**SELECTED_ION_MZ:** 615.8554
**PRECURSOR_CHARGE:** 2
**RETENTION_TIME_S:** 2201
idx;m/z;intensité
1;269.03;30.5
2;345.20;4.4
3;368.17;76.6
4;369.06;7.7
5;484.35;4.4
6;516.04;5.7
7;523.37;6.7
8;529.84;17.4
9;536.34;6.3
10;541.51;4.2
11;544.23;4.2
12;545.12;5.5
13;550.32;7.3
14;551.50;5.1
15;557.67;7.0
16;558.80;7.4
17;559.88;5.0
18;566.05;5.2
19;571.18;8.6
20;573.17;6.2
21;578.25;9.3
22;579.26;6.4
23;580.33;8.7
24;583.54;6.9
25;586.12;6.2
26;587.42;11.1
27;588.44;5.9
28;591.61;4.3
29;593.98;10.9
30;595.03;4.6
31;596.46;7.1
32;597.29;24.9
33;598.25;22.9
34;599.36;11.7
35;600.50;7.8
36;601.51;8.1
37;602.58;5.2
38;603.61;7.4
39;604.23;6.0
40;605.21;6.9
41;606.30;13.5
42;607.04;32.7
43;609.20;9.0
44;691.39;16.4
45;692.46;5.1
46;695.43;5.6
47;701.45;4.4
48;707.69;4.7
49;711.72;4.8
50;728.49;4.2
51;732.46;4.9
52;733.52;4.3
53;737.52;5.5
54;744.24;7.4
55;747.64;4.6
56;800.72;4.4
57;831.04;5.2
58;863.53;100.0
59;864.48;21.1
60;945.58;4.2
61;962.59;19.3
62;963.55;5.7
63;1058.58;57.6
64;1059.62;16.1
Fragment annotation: b2 = 269.03 | b3 = 368.17 | b3 iso1 = 369.06 | b10^2 = 529.84 | b5 = 536.34 | y11^2 = 550.32 | b11^2 = 578.25 | y6-H2O = 580.33 | precursor-H2O^2 = 607.04 | y7 = 695.43 | y9 = 863.53 | y9 iso1 = 864.48 | y10 = 962.59 | y10 iso1 = 963.55 | b10 = 1058.58 | b10 iso1 = 1059.62
Interpretation: MHVPAPKLALPG
Est. probability: 0.99
Elemental formula: C57H95N15O13S | Calculated mass: 1229.6954 Da | Precursor mass error: +0.6 ppm | Cleavages seen: 6 of 11 | Stretches of unproven order: P4-A5, P6-L10

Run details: The sample: run type: standard; material: synthetic tryptic peptide pool. Instrument and fragmentation method: Orbitrap Fusion ETD, CID. Fragments were measured at unit resolution, so match them within 0.5 m/z. Sample: chemically synthesised peptides.